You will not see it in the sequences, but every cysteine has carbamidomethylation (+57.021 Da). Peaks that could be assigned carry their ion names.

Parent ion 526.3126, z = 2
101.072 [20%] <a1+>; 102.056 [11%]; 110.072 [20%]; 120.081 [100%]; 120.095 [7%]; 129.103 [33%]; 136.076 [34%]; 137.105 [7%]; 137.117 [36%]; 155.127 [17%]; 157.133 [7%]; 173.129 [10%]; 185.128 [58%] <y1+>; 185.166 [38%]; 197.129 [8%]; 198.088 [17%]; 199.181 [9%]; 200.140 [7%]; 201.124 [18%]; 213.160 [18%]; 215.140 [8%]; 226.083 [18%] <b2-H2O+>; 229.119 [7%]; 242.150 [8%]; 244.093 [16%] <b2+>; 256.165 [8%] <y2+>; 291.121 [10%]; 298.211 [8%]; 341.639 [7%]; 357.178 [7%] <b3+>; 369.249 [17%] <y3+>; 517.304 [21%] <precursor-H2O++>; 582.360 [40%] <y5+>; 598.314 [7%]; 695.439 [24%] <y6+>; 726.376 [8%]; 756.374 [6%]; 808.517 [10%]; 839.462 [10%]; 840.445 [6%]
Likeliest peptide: QDLLNVLAR(+10) 0.99
Mods: a heavy SILAC label on R9
Molecular formula: C39[13C]6H80N10[15N]4O14
Error: +4.3 ppm
Explained intensity: 32%
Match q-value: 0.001
Source protein: PAT complex subunit CCDC47 (CCDC47, Q96A33)
Residues: 228-236

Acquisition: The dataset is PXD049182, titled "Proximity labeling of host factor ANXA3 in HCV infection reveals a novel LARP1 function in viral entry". SILAC-labeled Huh7.5 cells, biotin labeling, streptavidin pull-down of mixed light/heavy lysates, SDS-PAGE and in-gel trypsin digestion; nanoAcquity C18 60 min gradient, Q Exactive DDA top15 HCD. Proteolytic enzyme: trypsin. Instrument: Q Exactive; fragmentation: HCD.